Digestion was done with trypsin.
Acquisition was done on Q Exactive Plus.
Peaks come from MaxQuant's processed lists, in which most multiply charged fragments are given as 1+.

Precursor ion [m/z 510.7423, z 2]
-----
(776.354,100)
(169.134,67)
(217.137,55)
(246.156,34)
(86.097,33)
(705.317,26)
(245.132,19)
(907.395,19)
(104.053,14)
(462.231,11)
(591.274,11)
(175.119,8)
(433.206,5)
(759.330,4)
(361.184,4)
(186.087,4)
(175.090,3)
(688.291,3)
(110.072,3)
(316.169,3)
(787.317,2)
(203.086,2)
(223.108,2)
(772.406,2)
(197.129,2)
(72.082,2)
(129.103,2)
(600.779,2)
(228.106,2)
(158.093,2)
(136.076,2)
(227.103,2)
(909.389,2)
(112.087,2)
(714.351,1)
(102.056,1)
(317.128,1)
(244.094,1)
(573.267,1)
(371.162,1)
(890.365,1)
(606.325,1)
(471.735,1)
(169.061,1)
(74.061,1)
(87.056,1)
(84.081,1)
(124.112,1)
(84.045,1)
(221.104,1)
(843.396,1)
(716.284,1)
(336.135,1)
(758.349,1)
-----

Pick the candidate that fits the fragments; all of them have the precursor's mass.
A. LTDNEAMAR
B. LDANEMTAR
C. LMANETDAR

(C)
Totals of matched b and y ions: 3 for A, 3 for B and 10 for C.

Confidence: 0.99
Fragment annotation:
- 74.061: Imm-T
- 84.045: Imm-E-H2O
- 86.097: Imm-L/I
- 87.056: Imm-N
- 102.056: Imm-E
- 104.053: Imm-M
- 112.087: Imm-R-NH3
- 158.093: y1-NH3
- 175.090: internal-MA-CO
- 175.119: y1
- 186.087: internal-AN
- 203.086: internal-MA
- 217.137: a2
- 223.108: y4-NH3(2+)
- 244.094: internal-NE
- 245.132: b2
- 246.156: y2
- 316.169: b3
- 317.128: internal-MAN
- 361.184: y3
- 462.231: y4
- 573.267: y5-H2O
- 591.274: y5
- 688.291: y6-NH3
- 705.317: y6
- 758.349: y7-H2O
- 759.330: y7-NH3
- 776.354: y7
- 890.365: y8-NH3
- 907.395: y8